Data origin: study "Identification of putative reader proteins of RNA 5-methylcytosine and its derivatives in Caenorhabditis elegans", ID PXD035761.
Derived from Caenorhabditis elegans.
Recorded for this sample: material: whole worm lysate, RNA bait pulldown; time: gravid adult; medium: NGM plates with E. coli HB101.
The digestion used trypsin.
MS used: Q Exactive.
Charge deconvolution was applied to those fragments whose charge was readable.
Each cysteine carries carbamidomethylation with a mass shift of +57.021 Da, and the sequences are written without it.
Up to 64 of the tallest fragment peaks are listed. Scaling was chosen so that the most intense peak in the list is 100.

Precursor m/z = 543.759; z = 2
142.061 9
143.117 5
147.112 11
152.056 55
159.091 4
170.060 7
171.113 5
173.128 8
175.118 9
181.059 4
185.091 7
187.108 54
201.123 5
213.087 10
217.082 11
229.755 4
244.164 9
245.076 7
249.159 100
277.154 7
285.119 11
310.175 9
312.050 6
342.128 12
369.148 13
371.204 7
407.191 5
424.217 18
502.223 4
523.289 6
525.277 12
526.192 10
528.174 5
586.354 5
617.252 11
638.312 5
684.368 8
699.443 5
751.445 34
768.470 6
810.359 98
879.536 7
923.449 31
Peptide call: YLGDDVNYK (99%)
Modified residues: none; Formula: C49H71N11O17; Calculated monoisotopic mass: 1085.5029 Da; Share of listed intensity explained: 46%; Bond coverage: 7 of 8
Peak annotations: 147.112 is y1+; 310.175 is y2+; 424.217 is y3+; 523.289 is y4+; 638.312 is y5+; 810.359 is y7+; 923.449 is y8+; 277.154 is b2+; 407.191 is y3-NH3+; 249.159 is a2+; 143.117 is internal LG-CO; 171.113 is internal LG